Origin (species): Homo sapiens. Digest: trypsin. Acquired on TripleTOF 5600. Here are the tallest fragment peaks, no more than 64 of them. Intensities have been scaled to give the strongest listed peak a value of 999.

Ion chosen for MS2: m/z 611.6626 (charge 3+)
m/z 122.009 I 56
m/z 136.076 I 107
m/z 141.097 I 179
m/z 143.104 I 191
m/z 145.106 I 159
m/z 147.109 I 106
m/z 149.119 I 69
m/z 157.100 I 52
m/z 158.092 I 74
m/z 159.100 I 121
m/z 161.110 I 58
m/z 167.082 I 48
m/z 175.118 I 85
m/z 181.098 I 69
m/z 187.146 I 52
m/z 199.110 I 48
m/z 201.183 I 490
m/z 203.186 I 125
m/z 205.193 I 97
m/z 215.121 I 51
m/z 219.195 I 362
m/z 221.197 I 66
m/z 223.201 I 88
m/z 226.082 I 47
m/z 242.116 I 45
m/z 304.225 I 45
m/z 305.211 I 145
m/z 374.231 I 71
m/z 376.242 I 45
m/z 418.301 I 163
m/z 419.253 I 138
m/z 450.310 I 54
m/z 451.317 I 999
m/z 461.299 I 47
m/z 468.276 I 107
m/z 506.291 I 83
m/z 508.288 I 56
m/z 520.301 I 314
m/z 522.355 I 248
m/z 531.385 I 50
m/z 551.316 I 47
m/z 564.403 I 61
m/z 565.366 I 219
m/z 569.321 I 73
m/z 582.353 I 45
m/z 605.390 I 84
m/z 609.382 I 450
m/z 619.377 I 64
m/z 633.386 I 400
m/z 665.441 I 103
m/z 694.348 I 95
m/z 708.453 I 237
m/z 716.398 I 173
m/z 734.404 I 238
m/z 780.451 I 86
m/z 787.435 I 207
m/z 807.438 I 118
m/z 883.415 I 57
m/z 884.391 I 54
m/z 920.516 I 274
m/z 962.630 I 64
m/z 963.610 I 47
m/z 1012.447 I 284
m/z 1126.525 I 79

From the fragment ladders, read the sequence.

Taking the precursor at m/z 611.6626 with its charge of 3+, we get a neutral mass of 1831.966 Da.

y-ion series, C-terminus onward, starting at 19.018 (water plus a proton):
y1 451.317: +432.299 = K(+304.21)
y2 522.355: +71.038 = A
y3 609.382: +87.027 = S
y4 708.453: +99.071 = V
Last y -> MH+ (whole peptide): 1124.52 = an unresolved gap

b series, N-terminal end first, starting from the mass of a proton (1.007):
b1 419.253: +418.246 = N with the terminal +304.21
b2 506.291: +87.038 = S
b3 619.377: +113.086 = L/I
b4 734.404: +115.027 = D
b6 1012.447: +278.043 = a gap that fits C(+45.99) + E (order open)

Between the cleavages of b 1012.447 and y 708.453, by the precursor mass: 113.08 = L/I

What the steps support is (itraq8)-NSLD(278.043 Da)LVSAK(itraq8); they leave the rest open. Mass does not tell L from I, so L stands for either.

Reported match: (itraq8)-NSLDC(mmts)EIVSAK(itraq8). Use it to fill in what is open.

278.043: C(mmts)E, 278.039 by calculation
The peptide's calculated mass is 1831.963 Da.

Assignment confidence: 0.99
Peak assignments: y1 at 451.317 | y2 at 522.355 | y3 at 609.382 | y4 at 708.453 | b1 at 419.253 | b2 at 506.291 | b3 at 619.377 | b4 at 734.404 | b6 at 1012.447 | b4-H2O at 716.398 | tag ion at 305.211